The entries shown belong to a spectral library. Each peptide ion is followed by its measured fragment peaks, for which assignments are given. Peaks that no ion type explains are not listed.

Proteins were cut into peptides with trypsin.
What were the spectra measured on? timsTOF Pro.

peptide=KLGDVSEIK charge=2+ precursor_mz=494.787
260.196 8 y2
286.138 11 internal LGD
359.157 20 internal GDVS
429.233 10 internal VSEI
476.270 25 y4
575.337 10 y5
600.331 9 b6
690.365 11 y6
729.377 48 b7
747.386 84 y7
860.470 100 y8
988.560 20 p
Confidence in the match: 0.99

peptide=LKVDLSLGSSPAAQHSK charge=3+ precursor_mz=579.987
242.184 6 b2
368.191 6 internal PAAQ
456.280 7 b4
481.251 7 y4-H2O
485.238 6 y10²⁺
505.247 17 internal PAAQH
541.372 7 a5
569.362 27 b5
570.300 27 y5
574.319 28 p-NH3³⁺
623.315 8 y6-H2O
641.335 49 y6
656.396 32 b6
720.365 20 y7-H2O
738.386 100 y7
825.421 10 y8
969.461 11 y10
Confidence in the match: 0.99